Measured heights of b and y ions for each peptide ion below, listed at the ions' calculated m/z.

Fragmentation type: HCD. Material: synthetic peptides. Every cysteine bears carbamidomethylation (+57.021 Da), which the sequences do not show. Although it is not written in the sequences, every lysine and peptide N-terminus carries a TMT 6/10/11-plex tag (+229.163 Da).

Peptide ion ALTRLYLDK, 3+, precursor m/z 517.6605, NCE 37
[301.207]=17 b1;
[302.697]=2 y3++;
[336.224]=36 b4++;
[376.276]=100 y1;
[392.766]=4 b5++;
[414.291]=30 b2;
[474.297]=9 b6++;
[491.303]=79 y2;
[515.339]=15 b3;
[518.821]=2 y6++;
[530.839]=9 b7++;
[569.345]=6 y7++;
[588.353]=92 b8++;
[604.387]=64 y3;
[625.887]=11 y8++;
[880.534]=23 y5;
[947.588]=4 b6;
[1175.699]=2 b8

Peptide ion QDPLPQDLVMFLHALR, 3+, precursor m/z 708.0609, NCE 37
[120.081]=3 immonium F;
[175.119]=7 y1;
[248.653]=4 y4++;
[288.203]=2 y2;
[305.195]=1 y5++;
[358.229]=8 b1;
[359.240]=8 y3;
[378.729]=2 y6++;
[444.250]=3 y7++;
[473.256]=44 b2;
[493.784]=1 y8++;
[496.299]=16 y4;
[570.308]=22 b3;
[609.383]=13 y5;
[683.393]=100 b4;
[720.395]=2 y12++;
[756.452]=22 y6;
[887.492]=43 y7;
[908.504]=2 b6;
[986.560]=25 y8;
[1023.531]=23 b7;
[1099.645]=8 y9;
[1136.615]=5 b8;
[1214.671]=13 y10;
[1235.683]=2 b9;
[1342.730]=4 y11;
[1439.783]=7 y12

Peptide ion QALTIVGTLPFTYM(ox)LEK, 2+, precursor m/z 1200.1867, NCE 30
[358.229]=34 b1;
[376.276]=37 y1;
[429.266]=41 b2;
[505.318]=15 y2;
[542.350]=58 b3;
[618.402]=15 y3;
[637.339]=1 y8++;
[643.398]=66 b4;
[756.482]=87 b5;
[765.438]=8 y4;
[855.550]=100 b6;
[912.572]=28 b7;
[928.501]=7 y5;
[929.515]=3 y14++;
[1013.619]=42 b8;
[1029.549]=8 y6;
[1126.703]=50 b9;
[1176.617]=2 y7;
[1273.670]=68 y8;
[1370.824]=4 b11;
[1386.754]=12 y9;
[1471.872]=3 b12;
[1487.802]=8 y10;
[1544.823]=35 y11;
[1634.936]=2 b13;
[1643.892]=20 y12;
[1756.976]=6 y13;
[1781.971]=1 b14;
[1858.023]=8 y14;
[1971.107]=3 y15

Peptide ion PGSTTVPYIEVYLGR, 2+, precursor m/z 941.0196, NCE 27
[175.119]=18 y1;
[345.224]=6 y3;
[384.244]=11 b2;
[471.276]=15 b3;
[508.288]=10 y4;
[572.324]=14 b4;
[607.356]=33 y5;
[673.372]=26 b5;
[736.399]=7 y6;
[772.440]=100 b6;
[1032.556]=6 b8;
[1109.599]=58 y9;
[1145.640]=7 b9;
[1208.667]=8 y10;
[1274.683]=16 b10;
[1309.715]=11 y11;
[1373.751]=7 b11;
[1410.763]=9 y12